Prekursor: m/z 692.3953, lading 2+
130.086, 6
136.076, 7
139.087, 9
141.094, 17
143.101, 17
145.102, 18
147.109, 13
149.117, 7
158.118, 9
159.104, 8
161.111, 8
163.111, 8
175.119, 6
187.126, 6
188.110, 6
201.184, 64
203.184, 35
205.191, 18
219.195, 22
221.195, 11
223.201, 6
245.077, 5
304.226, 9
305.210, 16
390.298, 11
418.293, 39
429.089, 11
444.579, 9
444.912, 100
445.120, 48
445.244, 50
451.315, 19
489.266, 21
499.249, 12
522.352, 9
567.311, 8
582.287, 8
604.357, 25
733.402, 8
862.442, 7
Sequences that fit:
  (+304.21)-IADEEAK(+304.21)	0.90
Modified residues: an iTRAQ 8-plex tag on the N-terminus and an iTRAQ 8-plex tag on K7; Formula: C46[13C]14H102N14[15N]2O20; Explained intensity: 19%; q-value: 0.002; Protein: WD repeat-containing protein 35 (Wdr35, A6N6J5); Observed mass: 1382.776 Da
Fragment ions: 305.210 intact tag; 390.298 a1; 418.293 b1; 451.315 y1; 522.352 y2; 604.357 b3; 733.402 b4; 862.442 b5

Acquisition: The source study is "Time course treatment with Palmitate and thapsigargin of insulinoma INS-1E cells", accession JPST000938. This one is from Rattus rattus. Conditions of this sample: material: INS-1E insulinoma cells; strain: INS-1E. Digestion: trypsin. Instrument: LTQ Orbitrap Velos, HCD.